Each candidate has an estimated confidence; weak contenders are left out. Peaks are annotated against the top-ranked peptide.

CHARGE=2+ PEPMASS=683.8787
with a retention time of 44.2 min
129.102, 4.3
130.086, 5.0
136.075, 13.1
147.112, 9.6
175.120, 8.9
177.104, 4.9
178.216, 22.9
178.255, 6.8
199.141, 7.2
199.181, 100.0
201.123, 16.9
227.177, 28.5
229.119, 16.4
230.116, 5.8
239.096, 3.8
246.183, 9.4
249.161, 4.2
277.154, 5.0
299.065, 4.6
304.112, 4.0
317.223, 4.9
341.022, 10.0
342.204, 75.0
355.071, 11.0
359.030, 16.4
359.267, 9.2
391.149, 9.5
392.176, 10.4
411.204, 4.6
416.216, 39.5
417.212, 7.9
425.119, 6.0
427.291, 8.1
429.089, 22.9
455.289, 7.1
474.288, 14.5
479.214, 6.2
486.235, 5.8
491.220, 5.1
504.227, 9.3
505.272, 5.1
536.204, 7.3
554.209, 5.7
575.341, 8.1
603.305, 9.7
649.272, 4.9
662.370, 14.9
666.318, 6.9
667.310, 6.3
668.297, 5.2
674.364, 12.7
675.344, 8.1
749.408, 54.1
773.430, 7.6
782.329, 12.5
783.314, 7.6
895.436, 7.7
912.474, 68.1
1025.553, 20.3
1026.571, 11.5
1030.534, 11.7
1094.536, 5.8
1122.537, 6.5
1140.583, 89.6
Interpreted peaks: y1 147.112, y2 246.183, y3 359.267, y4 474.288, y5 575.341, y6 662.370, y7 749.408, y8 912.474, y9 1025.553, y10 1140.583, b2 227.177, b3 342.204, b4 455.289, y1-H2O 129.102, y1-NH3 130.086, y8-NH3 895.436, a2 199.181, a4 427.291, ID-CO internal 201.123, ID internal 229.119, LY-CO internal 249.161, LY internal 277.154, SSTD internal 391.149, DLYS internal 479.214, IDLY internal 505.272, Imm-Y 136.075
Peptide candidates:
1. LIDLYSSTDIVK 0.99
Calculated monoisotopic mass: 1365.7391 Da | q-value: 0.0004

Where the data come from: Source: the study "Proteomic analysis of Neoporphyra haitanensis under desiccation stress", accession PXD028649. Species: Pyropia haitanensis. Experimental condition: material: thalli; treatment: desiccation to 5% relative water content. Digestion enzyme: trypsin. MS2 spectra: HCD, acquired on Orbitrap Fusion Lumos.